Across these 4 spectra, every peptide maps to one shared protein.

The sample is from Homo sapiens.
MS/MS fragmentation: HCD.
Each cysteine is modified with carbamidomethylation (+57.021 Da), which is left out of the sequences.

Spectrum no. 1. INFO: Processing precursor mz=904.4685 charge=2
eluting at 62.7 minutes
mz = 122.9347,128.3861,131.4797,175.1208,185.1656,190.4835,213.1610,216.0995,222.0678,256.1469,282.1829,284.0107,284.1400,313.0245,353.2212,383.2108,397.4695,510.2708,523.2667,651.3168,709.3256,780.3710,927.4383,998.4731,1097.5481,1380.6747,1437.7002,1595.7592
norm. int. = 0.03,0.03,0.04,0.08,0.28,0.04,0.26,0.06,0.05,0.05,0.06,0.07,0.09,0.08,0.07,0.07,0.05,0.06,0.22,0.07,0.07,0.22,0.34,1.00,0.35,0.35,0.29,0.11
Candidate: IVSAGPWVAFEQSNFR (confidence 99%)
What each peak is: 175.1208 y1; 523.2667 y4; 651.3168 y5; 780.3710 y6; 927.4383 y7; 998.4731 y8; 1097.5481 y9; 1380.6747 y11; 1437.7002 y12; 1595.7592 y14; 213.1610 b2; 282.1829 b3-H2O; 353.2212 b4-H2O; 185.1656 a2; 216.0995 int(QS); 256.1469 int(PW-CO); 284.1400 int(PW); 383.2108 int(PWV)

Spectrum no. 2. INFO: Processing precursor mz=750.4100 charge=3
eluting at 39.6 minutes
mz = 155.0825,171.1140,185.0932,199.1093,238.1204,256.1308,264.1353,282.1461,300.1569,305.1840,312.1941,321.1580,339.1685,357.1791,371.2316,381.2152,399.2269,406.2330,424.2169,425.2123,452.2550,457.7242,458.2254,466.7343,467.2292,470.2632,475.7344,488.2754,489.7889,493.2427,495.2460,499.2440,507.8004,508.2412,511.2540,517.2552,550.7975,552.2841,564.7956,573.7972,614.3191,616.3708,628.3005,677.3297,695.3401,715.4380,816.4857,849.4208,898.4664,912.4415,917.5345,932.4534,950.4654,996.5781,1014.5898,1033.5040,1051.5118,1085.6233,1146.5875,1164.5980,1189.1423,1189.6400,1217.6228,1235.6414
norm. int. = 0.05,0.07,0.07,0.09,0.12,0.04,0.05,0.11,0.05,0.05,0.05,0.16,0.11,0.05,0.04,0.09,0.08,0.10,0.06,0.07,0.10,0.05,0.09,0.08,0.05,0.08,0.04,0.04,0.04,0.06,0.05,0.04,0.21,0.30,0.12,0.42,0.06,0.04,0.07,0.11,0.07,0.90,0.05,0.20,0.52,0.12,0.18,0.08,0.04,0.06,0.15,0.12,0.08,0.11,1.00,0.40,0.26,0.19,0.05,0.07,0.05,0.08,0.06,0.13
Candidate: PPAGTSPSPGTTLAPTTVPITSAK (confidence 99%)
What each peak is: 305.1840 y3; 406.2330 y4; 616.3708 y6; 715.4380 y7; 816.4857 y8; 917.5345 y9; 1014.5898 y10; 507.8004 y10 2+; 1085.6233 y11; 424.2169 b5; 511.2540 b6; 695.3401 b8; 849.4208 b10; 950.4654 b11; 1051.5118 b12; 1164.5980 b13; 1235.6414 b14; 996.5781 y10-H2O; 493.2427 b6-H2O; 677.3297 b8-H2O; 932.4534 b11-H2O; 1033.5040 b12-H2O; 1146.5875 b13-H2O; 1217.6228 b14-H2O; 155.0825 int(PG); 171.1140 int(PT-CO); 185.0932 int(SP); 199.1093 int(PT); 238.1204 int(PGT-H2O); 256.1308 int(PGT); 264.1353 int(PSP-H2O); 282.1461 int(PSP); 300.1569 int(PTT); 312.1941 int(PIT); 339.1685 int(PSPG); 357.1791 int(PGTT); 399.2269 int(PTTV); 470.2632 int(PGTTL)

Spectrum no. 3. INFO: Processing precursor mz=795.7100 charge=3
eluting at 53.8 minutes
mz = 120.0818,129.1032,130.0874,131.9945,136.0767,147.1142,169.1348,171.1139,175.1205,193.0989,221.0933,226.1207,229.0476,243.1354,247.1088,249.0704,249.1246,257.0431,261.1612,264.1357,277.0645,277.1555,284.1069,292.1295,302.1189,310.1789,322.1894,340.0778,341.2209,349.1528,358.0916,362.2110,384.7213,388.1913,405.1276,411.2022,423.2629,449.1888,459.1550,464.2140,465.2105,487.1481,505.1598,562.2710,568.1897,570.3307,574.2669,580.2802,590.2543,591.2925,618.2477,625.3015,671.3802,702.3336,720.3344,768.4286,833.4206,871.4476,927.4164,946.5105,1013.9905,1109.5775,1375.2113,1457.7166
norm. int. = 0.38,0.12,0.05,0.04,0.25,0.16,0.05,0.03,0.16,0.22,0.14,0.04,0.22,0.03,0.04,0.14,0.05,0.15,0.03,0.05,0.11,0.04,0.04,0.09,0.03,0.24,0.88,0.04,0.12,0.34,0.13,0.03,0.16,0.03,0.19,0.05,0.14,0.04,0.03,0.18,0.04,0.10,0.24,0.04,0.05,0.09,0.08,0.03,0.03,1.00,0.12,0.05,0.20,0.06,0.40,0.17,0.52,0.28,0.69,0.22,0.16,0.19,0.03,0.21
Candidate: YQYPGYRGYQYLLEPGDFR (confidence 90%)
What each peak is: 175.1205 y1; 322.1894 y2; 591.2925 y5; 720.3344 y6; 833.4206 y7; 946.5105 y8; 1109.5775 y9; 1457.7166 y12; 292.1295 b2; 574.2669 y5-NH3; 702.3336 y6-H2O; 264.1357 a2; 193.0989 int(GY-CO); 221.0933 int(GY); 243.1354 int(LE); 277.1555 int(YL); 349.1528 int(GYQ); 120.0818 immonium F; 136.0767 immonium Y

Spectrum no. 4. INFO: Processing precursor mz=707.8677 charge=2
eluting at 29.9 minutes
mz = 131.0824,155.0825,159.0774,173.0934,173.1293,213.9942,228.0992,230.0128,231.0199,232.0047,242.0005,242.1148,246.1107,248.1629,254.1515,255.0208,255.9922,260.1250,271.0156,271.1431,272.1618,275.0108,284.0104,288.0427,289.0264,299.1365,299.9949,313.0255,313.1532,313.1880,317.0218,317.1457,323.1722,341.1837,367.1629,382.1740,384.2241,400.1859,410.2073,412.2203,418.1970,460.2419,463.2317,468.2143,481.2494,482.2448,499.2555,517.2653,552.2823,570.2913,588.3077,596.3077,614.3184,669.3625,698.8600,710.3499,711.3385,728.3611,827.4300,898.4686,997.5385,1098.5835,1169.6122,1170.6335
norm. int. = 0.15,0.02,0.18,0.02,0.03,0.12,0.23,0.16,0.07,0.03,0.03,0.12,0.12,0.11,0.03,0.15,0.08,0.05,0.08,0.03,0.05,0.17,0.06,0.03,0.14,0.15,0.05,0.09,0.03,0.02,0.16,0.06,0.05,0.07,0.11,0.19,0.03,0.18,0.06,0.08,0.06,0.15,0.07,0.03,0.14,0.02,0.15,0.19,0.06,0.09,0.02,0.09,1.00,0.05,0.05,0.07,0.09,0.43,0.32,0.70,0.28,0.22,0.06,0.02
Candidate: SASATVAVNPGPDTK (confidence 99%)
What each peak is: 248.1629 y2; 460.2419 y4; 614.3184 y6; 728.3611 y7; 827.4300 y8; 997.5385 y10; 1098.5835 y11; 1169.6122 y12; 159.0774 b2; 246.1107 b3; 317.1457 b4; 418.1970 b5; 517.2653 b6; 588.3077 b7; 898.4686 b10; 596.3077 y6-H2O; 710.3499 y7-H2O; 711.3385 y7-NH3; 228.0992 b3-H2O; 299.1365 b4-H2O; 400.1859 b5-H2O; 499.2555 b6-H2O; 570.2913 b7-H2O; 669.3625 b8-H2O; 131.0824 a2; 698.8600 p-H2O 2+; 155.0825 int(PG); 173.0934 int(AT); 242.1148 int(SAT-H2O); 254.1515 int(ATV-H2O); 260.1250 int(SAT); 272.1618 int(ATV); 367.1629 int(PGPD); 384.2241 int(VAVN); 468.2143 int(PGPDT)

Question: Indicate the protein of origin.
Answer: Beta-crystallin B1 (CRYBB1, P53674).

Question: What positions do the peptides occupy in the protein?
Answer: SASATVAVNPGPDTK (8-22), PPAGTSPSPGTTLAPTTVPITSAK (27-50), IVSAGPWVAFEQSNFR (95-110), YQYPGYRGYQYLLEPGDFR (196-214).

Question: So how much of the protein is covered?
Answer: In residues: 74 of 252, or 29%.